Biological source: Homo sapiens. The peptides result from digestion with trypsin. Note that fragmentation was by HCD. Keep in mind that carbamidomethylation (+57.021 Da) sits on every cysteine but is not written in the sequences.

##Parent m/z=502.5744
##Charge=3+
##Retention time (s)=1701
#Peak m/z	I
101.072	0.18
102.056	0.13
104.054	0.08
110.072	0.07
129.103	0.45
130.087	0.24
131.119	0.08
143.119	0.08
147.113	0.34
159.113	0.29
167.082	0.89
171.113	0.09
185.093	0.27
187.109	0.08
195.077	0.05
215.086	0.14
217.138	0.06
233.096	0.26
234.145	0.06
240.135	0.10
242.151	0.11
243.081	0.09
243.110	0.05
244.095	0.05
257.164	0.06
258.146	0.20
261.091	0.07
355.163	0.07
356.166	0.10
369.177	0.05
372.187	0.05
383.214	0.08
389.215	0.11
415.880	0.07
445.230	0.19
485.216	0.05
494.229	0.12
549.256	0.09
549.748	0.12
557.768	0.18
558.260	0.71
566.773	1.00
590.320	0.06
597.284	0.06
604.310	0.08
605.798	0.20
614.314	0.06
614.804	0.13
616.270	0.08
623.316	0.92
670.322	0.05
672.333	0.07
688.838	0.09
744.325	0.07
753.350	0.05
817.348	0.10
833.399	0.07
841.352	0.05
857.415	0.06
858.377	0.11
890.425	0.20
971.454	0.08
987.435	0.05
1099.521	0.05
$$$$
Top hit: EMLQDRESQNQK
Probability: 0.99
Chemical formula: C59H100N20O24S | Calculated monoisotopic mass: 1504.6940 Da | Precursor error: +4.9 ppm | Bond coverage: 8 of 11 | Measured neutral mass: 1504.701 Da | Order not shown by the fragments: Q4-D5, R6-E7, S8-Q9
Marked peaks:
101.072 → imm. Q
102.056 → a1
104.054 → imm. M
129.103 → y1-H2O
130.087 → y1-NH3
147.113 → y1
233.096 → a2
242.151 → int(LQ)
243.081 → b2-H2O
243.110 → int(QN)
244.095 → int(QD)
257.164 → y2-H2O
258.146 → y2-NH3
261.091 → b2
356.166 → b3-H2O
372.187 → y3-NH3
389.215 → y3
415.880 → y10+++
445.230 → y7++
494.229 → y8-NH3++
557.768 → y9-H2O++
558.260 → y9-NH3++
566.773 → y9++
604.310 → y5
614.314 → y10-H2O++
614.804 → y10-NH3++
616.270 → b10++
623.316 → y10++
688.838 → y11++